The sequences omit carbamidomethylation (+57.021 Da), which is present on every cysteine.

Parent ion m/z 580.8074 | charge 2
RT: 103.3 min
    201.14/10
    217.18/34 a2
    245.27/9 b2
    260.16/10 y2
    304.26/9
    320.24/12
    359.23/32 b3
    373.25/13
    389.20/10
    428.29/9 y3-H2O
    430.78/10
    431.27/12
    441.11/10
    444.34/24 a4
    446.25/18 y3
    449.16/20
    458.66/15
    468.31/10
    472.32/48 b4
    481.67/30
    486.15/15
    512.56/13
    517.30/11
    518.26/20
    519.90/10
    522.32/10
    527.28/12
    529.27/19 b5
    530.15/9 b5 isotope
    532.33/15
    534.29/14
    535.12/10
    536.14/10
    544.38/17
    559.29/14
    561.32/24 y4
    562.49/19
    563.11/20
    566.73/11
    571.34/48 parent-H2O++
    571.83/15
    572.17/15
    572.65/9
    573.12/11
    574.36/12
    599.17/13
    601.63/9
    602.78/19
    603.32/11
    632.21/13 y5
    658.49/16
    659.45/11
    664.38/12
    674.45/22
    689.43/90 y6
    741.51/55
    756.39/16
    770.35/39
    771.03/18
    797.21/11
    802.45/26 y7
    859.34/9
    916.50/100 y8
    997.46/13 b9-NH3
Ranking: {"MLNLGADWLK": "99%"}
Modified residues: none
Elemental formula: C53H85N13O14S
Calculated mass: 1159.6060 Da
Error: -4.9 ppm
Intensity explained: 43%
Cleavages seen: 7 of 9
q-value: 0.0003
Measured neutral mass: 1159.600 Da
Order not fixed by the main ion series: M1-L2, L9-K10

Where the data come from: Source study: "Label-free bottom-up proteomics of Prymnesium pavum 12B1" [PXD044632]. The sample was taken from Prymnesium parvum. Proteolysis was carried out with trypsin. Instrument: Orbitrap Fusion, CID. Expect fragment mass errors of up to 0.5 m/z.